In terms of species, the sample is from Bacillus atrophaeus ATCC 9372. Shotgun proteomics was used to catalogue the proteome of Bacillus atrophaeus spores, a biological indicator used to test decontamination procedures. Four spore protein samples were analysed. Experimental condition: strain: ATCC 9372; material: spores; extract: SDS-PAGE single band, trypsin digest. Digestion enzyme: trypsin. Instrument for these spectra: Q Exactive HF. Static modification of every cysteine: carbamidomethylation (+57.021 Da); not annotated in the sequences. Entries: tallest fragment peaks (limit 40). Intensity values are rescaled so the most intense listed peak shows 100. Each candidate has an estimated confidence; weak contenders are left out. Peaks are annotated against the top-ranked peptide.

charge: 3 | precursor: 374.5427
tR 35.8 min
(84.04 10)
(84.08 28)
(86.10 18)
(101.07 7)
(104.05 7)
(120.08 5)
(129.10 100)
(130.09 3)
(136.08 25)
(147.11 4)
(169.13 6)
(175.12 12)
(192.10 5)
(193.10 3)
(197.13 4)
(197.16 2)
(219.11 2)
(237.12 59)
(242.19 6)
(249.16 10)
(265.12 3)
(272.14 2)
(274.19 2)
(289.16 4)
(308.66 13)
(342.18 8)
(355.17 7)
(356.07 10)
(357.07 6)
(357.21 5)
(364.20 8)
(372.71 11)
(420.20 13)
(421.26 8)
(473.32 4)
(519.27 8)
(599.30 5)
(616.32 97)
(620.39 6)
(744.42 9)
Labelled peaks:
y1 +R	175.12
y2 +N	289.16
y3 +M	420.20
y4 +V	519.27
y5 +P	616.32
y5 2+	308.66
y6 +K	744.42
y6 2+	372.71
b2 +TY	265.12
y2-NH3	272.14
y5-NH3	599.30
y6-NH3 2+	364.20
a2	237.12
int. PV-CO	169.13
int. PV	197.13
int. IK	242.19
K-NH3 immonium	84.08
L/I immonium	86.10
M immonium	104.05
Y immonium	136.08
Putative peptide: TYIKPVMNR
Confidence in the match: 0.99
Monoisotopic mass: 1120.6063 Da
Mass error: -0.0 ppm
Matched intensity: 62%
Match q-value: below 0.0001
Protein's organism: Bacillus atrophaeus
Measured neutral mass: 1120.606 Da